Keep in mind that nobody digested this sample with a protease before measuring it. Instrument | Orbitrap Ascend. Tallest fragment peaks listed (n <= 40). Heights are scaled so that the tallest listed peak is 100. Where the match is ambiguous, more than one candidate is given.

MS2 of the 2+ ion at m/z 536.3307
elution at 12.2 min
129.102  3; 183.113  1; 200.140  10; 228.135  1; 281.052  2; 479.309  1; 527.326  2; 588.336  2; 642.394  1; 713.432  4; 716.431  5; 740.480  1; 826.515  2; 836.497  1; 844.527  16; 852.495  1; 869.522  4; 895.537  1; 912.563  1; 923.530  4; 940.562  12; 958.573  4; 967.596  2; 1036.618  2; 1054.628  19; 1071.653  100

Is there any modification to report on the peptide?
No, there is none to report.

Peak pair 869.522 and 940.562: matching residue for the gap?
gap=71.040; residue=alanine (A); residue mass=71.037

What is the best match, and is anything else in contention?
  NIKKKQEAL (confident, 99%)

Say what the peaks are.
{"a2": 200.140, "b2": 228.135, "y8++": 479.309, "precursor-H2O++": 527.326, "y5": 588.336, "y6": 716.431, "b6": 740.480, "y7-H2O": 826.515, "y7": 844.527, "b7-NH3": 852.495, "b7": 869.522, "a8": 912.563, "b8-NH3": 923.530, "b8": 940.562, "precursor": 1071.653}

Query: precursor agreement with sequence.
Error in ppm: +1.9 (calculated m/z 536.3297).

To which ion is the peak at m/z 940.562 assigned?
mz=940.562; ion=b8; description=the first 8 residues (NIKKKQEA), charge 1+

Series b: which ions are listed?
b2, b6, b7 and b8.

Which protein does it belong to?
Spectrin alpha chain, non-erythrocytic 1 (SPTAN1, Q13813), residues 754 to 762.